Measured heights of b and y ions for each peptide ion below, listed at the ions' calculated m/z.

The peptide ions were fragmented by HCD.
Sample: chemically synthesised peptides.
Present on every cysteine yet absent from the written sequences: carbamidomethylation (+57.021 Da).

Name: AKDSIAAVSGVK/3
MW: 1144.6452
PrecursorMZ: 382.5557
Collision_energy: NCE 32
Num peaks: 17
147.113 35 y1
195.621 4 y4++
200.139 8 b2
245.155 4 y5++
246.181 11 y2
293.663 5 b6++
303.203 17 y3
315.166 12 b3
390.235 100 y4
402.198 10 b4
473.764 3 y10++
489.303 37 y5
515.282 4 b5
560.340 27 y6
586.320 22 b6
631.377 6 y7
657.357 26 b7

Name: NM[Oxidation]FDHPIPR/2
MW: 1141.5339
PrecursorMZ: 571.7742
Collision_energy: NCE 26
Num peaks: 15
175.119 11 y1
262.086 48 b2
272.172 49 y2
310.187 8 y5++
385.256 7 y3
409.154 8 b3
441.235 20 y7++
482.309 100 y4
514.753 28 y8++
524.181 26 b4
619.367 58 y5
661.240 47 b5
734.394 29 y6
871.377 36 b7
881.463 61 y7

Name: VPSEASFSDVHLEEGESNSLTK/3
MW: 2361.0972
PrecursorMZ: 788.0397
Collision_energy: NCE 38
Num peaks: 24
147.113 53 y1
197.128 44 b2
248.160 100 y2
284.160 17 b3
361.245 22 y3
413.203 17 b4
448.277 29 y4
484.240 6 b5
562.320 16 y5
649.352 34 y6
672.326 21 y12++
721.860 6 y13++
778.394 7 y7
822.889 3 y15++
835.416 32 y8
920.400 19 b9
964.458 32 y9
975.458 3 y18++
1019.468 6 b10
1083.495 8 y20++
1093.501 52 y10
1206.585 42 y11
1343.644 24 y12
1644.771 4 y15

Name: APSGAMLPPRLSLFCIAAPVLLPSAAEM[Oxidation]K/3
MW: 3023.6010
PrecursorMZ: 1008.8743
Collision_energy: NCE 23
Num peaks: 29
147.113 7 y1
169.097 4 b2
313.151 8 b4
384.188 7 b5
515.228 8 b6
586.323 36 y11++
628.312 33 b7
719.897 7 b14++
749.350 61 y7
799.913 26 b15++
856.455 30 b16++
862.434 16 y8
891.973 63 b17++
927.492 81 b18++
975.518 20 y9
1025.552 8 b20++
1074.586 8 y10
1082.094 15 b21++
1138.636 5 b22++
1171.639 100 y11
1199.155 43 y22++
1242.676 19 y12
1255.697 11 y23++
1291.719 17 b13
1313.713 14 y13
1428.763 6 y27++
1438.787 6 b14
1782.939 5 b17
1853.976 16 b18

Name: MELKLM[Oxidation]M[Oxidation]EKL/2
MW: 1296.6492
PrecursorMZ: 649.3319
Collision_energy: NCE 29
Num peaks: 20
132.102 3 y1
260.197 23 y2
261.090 100 b2
374.174 27 b3
389.239 5 y3
455.216 3 b7++
462.748 14 y7++
502.269 9 b4
519.290 77 y8++
536.275 17 y4
583.785 32 b9++
615.353 15 b5
683.310 17 y5
762.389 8 b6
796.394 43 y6
909.424 5 b7
924.489 41 y7
1037.573 28 y8
1038.467 18 b8
1166.616 12 y9

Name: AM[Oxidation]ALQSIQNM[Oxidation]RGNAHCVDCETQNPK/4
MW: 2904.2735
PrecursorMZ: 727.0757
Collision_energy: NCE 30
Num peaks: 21
147.113 12 y1
219.080 100 b2
244.166 62 y2
290.117 80 b3
358.208 16 y3
403.201 9 b4
587.315 13 y5
694.290 17 y11++
716.357 6 y6
725.642 9 y18+++
792.348 24 y20+++
815.341 6 y14++
835.034 15 y21+++
872.729 9 y22+++
876.388 28 y7
896.408 23 y23+++
991.415 32 y8
1087.960 7 y18++
1090.483 24 y9
1188.018 9 y20++
1250.514 23 y10

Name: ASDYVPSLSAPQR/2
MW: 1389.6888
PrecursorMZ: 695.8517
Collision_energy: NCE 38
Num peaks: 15
159.076 3 b2
175.119 8 y1
274.103 26 b3
400.230 6 y3
428.238 2 y8++
437.167 7 b4
471.267 3 y4
536.235 1 b5
558.299 7 y5
559.304 1 y10++
671.383 4 y6
758.416 7 y7
855.468 100 y8
954.537 5 y9
1117.600 1 y10

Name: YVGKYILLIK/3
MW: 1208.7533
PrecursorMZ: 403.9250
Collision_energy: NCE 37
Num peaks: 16
147.113 100 y1
187.144 1 y3++
260.197 80 y2
263.139 12 b2
320.160 9 b3
373.281 40 y3
445.807 2 y7++
448.255 23 b4
474.318 2 y8++
486.365 40 y4
599.449 19 y5
611.319 12 b5
724.403 5 b6
762.512 30 y6
837.487 1 b7
947.629 5 y8

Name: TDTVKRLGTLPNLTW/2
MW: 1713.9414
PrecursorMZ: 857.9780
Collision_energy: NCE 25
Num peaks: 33
205.097 11 y1
217.082 6 b2
306.145 31 y2
318.130 12 b3
417.198 4 b4
419.229 4 y3
533.272 1 y4
543.319 4 b10++
545.293 1 b5
591.846 3 b11++
630.325 68 y5
648.867 39 b12++
649.883 4 y11++
701.394 9 b6
705.409 79 b13++
743.409 10 y6
749.941 30 y13++
755.933 100 b14++
807.454 2 y14++
814.478 8 b7
844.456 1 y7
871.500 6 b8
901.478 2 y8
972.547 6 b9
1014.562 3 y9
1085.631 77 b10
1170.663 9 y10
1182.684 1 b11
1296.727 7 b12
1298.758 6 y11
1397.826 1 y12
1409.811 12 b13
1510.859 3 b14